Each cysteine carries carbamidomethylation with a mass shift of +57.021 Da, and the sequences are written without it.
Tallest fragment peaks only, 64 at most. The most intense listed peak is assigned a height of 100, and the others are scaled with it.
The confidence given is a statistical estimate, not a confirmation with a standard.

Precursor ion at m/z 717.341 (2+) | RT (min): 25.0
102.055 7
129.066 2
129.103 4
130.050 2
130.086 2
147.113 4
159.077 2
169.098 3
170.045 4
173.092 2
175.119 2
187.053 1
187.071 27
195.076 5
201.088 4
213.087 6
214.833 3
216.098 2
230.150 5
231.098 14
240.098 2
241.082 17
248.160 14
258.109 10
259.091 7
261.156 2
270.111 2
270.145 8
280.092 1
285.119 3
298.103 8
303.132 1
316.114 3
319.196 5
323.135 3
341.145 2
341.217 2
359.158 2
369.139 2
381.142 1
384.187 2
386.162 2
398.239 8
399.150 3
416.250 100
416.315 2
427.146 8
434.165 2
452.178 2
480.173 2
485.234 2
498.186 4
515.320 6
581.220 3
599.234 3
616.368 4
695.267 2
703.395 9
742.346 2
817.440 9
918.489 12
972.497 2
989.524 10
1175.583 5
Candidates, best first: {"EEGEATNSTVPATK": "99%"}
Monoisotopic mass: 1432.6682 Da
Bonds covered: 12 of 13
From protein: Cyclic nucleotide-gated channel beta-1 (Cngb1, E1AZ71)
Position in protein: 525-538
Measured neutral mass: 1432.667 Da
Order not fixed by the main ion series: none
Explained peaks:
y(1) 147.113
y(2) 248.160
y(3) 319.196
y(4) 416.250
y(5) 515.320
y(6) 616.368
y(7) 703.395
y(8) 817.440
y(9) 918.489
y(10) 989.524
y(12) 1175.583
b(2) 259.091
b(3) 316.114
y(1)-H2O 129.103
y(1)-NH3 130.086
y(2)-H2O 230.150
y(4)-H2O 398.239
y(10)-NH3 972.497
b(2)-H2O 241.082
b(3)-H2O 298.103
b(4)-H2O 427.146
b(5)-H2O 498.186
b(6)-H2O 599.234
a(1) 102.055
a(2) 231.098
internal-EG-CO 159.077
internal-PA 169.098
internal-AT 173.092
internal-EG 187.071
internal-EA 201.088
internal-TN 216.098
internal-GEA-H2O 240.098
internal-GEA 258.109
internal-PAT 270.145
internal-TNS-H2O 285.119
internal-TNS 303.132
internal-GEAT 359.158

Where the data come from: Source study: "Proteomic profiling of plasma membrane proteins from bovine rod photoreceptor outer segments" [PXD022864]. Organisms in this study: Bos taurus and Mus musculus. Sample details: material: retina serial section; section number: 3. Proteins were cut into peptides with trypsin. Mass spectrometer Q Exactive HF, fragmentation HCD.